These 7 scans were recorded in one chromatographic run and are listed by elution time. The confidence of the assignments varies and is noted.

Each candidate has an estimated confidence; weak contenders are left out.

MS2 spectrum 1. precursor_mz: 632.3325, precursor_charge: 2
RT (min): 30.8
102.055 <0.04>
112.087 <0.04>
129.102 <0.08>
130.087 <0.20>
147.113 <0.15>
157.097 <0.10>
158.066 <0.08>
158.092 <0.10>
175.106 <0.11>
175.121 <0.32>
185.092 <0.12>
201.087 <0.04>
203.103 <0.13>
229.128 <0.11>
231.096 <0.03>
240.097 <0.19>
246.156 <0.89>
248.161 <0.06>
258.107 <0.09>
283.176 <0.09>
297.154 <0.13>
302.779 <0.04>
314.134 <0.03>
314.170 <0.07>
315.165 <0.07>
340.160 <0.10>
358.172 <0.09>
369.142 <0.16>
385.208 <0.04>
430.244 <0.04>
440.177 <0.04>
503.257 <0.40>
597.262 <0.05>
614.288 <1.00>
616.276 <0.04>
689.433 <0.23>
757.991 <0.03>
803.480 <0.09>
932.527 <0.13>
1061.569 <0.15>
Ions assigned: y1 +K 147.11 | y5 689.43 | y6 +N 803.48 | y7 +E 932.53 | y8 +E 1061.57 | b2 +TT 203.10 | y1-18 129.10 | y1-17 130.09 | b2-18 185.09 | b3-18 314.13 | a2 175.11 | int(PK[Carbamidomethyl]F) 430.24 | imm E 102.06
Likeliest peptide: TTEENPK[Carbamidomethyl]FIK
How sure: more likely than not, 70%
Alternatives: another sequence or form (less likely, 30%)

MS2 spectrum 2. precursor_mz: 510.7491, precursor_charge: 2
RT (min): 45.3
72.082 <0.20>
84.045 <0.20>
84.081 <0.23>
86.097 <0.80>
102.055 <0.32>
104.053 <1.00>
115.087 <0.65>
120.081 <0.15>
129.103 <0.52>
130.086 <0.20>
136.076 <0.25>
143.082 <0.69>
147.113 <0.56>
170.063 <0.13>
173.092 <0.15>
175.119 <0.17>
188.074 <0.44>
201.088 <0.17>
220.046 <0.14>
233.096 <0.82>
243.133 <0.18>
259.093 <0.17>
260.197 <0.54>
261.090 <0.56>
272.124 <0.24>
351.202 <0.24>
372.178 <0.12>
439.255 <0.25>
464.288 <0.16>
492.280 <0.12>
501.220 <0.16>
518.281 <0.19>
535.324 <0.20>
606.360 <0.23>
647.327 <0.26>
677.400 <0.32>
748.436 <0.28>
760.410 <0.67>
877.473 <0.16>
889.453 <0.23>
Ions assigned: y1 +K 147.11 | y2 +L 260.20 | y4 +EE 518.28 | y5 +E 647.33 | y6 +L 760.41 | y7 +E 889.45 | b2 +ME 261.09 | y1-18 129.10 | y1-17 130.09 | a2 233.10 | int(EL) 243.13 | int(EE) 259.09 | int(ELE) 372.18 | int(ELEE) 501.22 | imm E-18 84.05 | imm K-17 84.08 | imm L/I 86.10 | imm E 102.06 | imm M 104.05
Likeliest peptide: MELEEELK
How sure: almost certain, 99%
Alternatives: none found
Explained intensity: 59%
From protein: Tropomyosin-2 (Tm2, P09491)
Species: Drosophila melanogaster

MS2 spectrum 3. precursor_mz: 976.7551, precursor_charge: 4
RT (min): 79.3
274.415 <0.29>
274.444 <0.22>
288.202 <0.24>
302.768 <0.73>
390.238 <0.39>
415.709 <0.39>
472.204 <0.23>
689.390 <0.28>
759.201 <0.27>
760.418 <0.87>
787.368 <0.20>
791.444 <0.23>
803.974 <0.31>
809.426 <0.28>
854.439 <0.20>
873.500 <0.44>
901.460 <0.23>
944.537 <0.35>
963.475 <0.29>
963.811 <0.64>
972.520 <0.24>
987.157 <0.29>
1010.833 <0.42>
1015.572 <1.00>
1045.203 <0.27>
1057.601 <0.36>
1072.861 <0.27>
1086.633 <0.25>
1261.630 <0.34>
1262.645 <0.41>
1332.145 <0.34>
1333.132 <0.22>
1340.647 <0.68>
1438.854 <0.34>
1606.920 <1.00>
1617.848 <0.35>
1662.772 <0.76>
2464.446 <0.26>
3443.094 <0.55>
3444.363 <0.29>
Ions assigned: y4 390.24 | y7 +AVE 689.39 | y8 +A 760.42 | y9 +I 873.50 | y10 +A 944.54 | y11 +A 1015.57 | y12 +A 1086.63 | b5 472.20 | b23(2+) 1261.63 | b25(2+) +AS 1340.65 | b27(3+) +HA 963.48 | b28(3+) +A 987.16 | b29(3+) +A 1010.83 | b25-17(2+) 1332.15 | b27(3+) 13C 963.81
Likeliest peptide: EAEAALWHQNLFNDLVRGAGTIDASHAAAIAAVEAATK selected as M+1
How sure: highly likely, 90%
Alternatives: none found
Explained intensity: 43%
From protein: Pyruvate kinase (Pyk, O62619)
Species: Drosophila melanogaster

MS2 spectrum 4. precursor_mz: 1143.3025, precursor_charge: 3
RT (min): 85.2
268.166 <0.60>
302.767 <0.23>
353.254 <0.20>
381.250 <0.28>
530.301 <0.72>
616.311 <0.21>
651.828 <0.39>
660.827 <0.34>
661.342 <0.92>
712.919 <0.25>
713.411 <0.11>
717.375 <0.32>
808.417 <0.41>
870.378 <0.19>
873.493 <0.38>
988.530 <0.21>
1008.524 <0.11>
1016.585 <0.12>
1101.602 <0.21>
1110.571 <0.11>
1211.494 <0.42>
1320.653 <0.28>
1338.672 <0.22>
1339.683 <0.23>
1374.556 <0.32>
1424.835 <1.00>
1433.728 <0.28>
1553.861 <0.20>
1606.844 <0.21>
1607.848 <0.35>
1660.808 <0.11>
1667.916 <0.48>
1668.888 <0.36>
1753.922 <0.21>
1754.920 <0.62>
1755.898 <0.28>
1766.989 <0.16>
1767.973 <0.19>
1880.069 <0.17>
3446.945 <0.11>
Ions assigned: y7 873.49 | y8 +D 988.53 | y9 +L 1101.60 | y12 +PIL 1424.84 | y12(2+) 712.92 | y13 +E 1553.86 | y14 +N 1667.92 | y15 +V 1766.99 | y16 +L 1880.07 | b12 1320.65 | b12(2+) 660.83 | b13 +I 1433.73 | b13(2+) 717.38 | b11-18(2+) 616.31 | b12-18(2+) 651.83
Likeliest peptide: LVEQHNLNAETAIILVNEPILLDHFLSITR selected as M+2
How sure: highly likely, 90%
Alternatives: none found
Explained intensity: 39%
From protein: Glutamyl-tRNA(Gln) amidotransferase subunit B, mitochondrial (GatB, Q9VCD0)
Species: Drosophila melanogaster

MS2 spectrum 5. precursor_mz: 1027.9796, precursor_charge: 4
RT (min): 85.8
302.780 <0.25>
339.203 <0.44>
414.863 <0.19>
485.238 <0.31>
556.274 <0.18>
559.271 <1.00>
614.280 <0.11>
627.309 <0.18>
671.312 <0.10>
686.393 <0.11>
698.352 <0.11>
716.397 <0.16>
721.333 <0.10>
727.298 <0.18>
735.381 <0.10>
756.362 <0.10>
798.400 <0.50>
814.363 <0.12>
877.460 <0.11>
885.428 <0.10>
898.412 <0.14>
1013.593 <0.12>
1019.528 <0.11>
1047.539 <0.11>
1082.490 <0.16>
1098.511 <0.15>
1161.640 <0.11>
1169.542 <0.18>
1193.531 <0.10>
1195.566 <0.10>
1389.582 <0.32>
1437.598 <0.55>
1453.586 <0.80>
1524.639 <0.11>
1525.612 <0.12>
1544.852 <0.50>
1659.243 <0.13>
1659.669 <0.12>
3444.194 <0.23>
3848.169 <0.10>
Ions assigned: y5 671.31 | y12 1453.59 | y12(2+) 727.30 | y13 +A 1524.64 | b11 1082.49 | b12 +I 1195.57 | y12-64 1389.58
Likeliest peptide: LTDSGAMGYSVIVSATASDAAPLQYLAPYSGC[Carbamidomethyl]AM[Oxidation]GEYFR selected as M+2
How sure: about even, 60%
Alternatives: another sequence or form (about even, 40%)

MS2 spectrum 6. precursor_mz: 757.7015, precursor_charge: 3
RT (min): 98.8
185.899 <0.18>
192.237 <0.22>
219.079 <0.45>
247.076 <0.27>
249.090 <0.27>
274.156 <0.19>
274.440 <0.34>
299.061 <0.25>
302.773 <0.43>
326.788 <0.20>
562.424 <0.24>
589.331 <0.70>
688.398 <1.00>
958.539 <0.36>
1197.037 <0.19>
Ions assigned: y6 589.33 | y7 +V 688.40 | y10 +GNV 958.54 | b2 +DM 247.08 | a2 219.08
Likeliest peptide: DMITMMLSM[Oxidation]LEGNVVNGTIGK selected as M+1
How sure: less likely, 20%
Alternatives: DMITM[Oxidation]MLSMLEGNVVNGTIGK selected as M+1 (less likely, 20%); DMITMM[Oxidation]LSMLEGNVVNGTIGK selected as M+1 (less likely, 20%); another sequence or form (about even, 40%)
These differ only in where the modification sits.

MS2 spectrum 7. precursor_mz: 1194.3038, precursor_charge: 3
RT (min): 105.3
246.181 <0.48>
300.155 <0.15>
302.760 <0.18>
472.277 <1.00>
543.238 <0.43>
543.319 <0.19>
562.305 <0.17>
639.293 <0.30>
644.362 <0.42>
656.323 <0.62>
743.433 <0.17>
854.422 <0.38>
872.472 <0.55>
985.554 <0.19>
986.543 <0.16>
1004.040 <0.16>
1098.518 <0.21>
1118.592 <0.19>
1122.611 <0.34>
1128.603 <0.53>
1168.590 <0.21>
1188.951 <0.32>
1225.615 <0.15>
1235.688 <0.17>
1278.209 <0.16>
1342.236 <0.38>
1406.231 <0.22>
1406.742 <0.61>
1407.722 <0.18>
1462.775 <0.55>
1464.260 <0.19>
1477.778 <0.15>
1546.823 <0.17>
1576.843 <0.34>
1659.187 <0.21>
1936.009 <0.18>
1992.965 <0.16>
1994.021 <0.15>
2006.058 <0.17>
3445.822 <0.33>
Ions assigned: y2 +VK 246.18 | y4 +PE 472.28 | y5 +A 543.32 | y6 +T 644.36 | y7 +V 743.43 | y8 +E 872.47 | y9 +I 985.55 | y10 +H 1122.61 | y11 +L 1235.69 | y13 +QN 1477.78 | y18 2006.06 | y20(2+) +HI 1128.60 | y25(2+) 1406.23 | y26(2+) +L 1462.78 | b3 +IDA 300.16 | b5 +EN 543.24 | b6 +L 656.32 | b10 1098.52 | b6-17 639.29 | y25(2+) 13C 1406.74
Likeliest peptide: IDAENLLEEAIIHISQAIEQNLHIEVTAPEVK selected as M+1
How sure: almost certain, 99%
Alternatives: none found
Explained intensity: 63%
From protein: LD35843p (Dmel\CG8187, Q7K1W5)
Species: Drosophila melanogaster

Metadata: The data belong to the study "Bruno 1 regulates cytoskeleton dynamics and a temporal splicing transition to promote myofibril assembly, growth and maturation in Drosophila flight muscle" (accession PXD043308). Source species: Drosophila melanogaster. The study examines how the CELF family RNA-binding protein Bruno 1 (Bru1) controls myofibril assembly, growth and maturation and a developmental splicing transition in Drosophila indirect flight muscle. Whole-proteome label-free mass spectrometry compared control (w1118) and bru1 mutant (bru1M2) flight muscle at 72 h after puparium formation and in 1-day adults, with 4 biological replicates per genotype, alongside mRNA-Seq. Conditions of this sample: material: flight muscle. Proteins were cut into peptides with trypsin. The spectra come from Q Exactive HF, and fragmentation was by HCD.